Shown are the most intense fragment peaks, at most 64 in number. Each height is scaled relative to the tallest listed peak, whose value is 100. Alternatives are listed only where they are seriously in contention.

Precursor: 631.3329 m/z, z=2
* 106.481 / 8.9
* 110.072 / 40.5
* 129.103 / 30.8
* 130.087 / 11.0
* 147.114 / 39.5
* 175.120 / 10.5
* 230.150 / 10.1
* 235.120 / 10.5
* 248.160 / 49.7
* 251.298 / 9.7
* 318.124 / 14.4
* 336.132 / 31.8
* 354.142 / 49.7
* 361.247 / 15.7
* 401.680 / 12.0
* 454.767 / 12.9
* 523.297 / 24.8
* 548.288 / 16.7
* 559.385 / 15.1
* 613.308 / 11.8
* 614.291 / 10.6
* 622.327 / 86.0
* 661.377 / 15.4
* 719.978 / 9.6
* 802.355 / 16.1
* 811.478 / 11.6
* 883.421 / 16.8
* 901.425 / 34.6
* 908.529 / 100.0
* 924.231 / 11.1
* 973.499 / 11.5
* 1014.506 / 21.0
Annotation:
y8 908.529
parent-H2O++ 622.327
y2 248.160
b3 354.142
H immonium 110.072
y1 147.114
b8 901.425
b3-H2O 336.132
y1-H2O 129.103
y9++ 523.297
b9 1014.506
internal-PHDVV 548.288
b7 802.355
y3 361.247
y5 559.385
y8++ 454.767
b7++ 401.680
y7 811.478
y1-NH3 130.087
internal-HP 235.120
y2-H2O 230.150
Shortlist:
1. ESHPHDVVITK (prob. 0.99)
Error: +4.0 ppm
Precursor neutral mass: 1260.651 Da

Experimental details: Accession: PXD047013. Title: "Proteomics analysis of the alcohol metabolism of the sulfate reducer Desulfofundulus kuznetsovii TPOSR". This sample is of Desulfofundulus sp. TPOSR origin. Sample details: strain: TPOSR (DSM 110707); genome: GCF_011393055.1; material: cells; treatment: lactate (20 mM) as electron donor; time: mid-exponential phase. Enzymatic digestion was performed using trypsin. Acquired on Orbitrap Exploris 480 with HCD.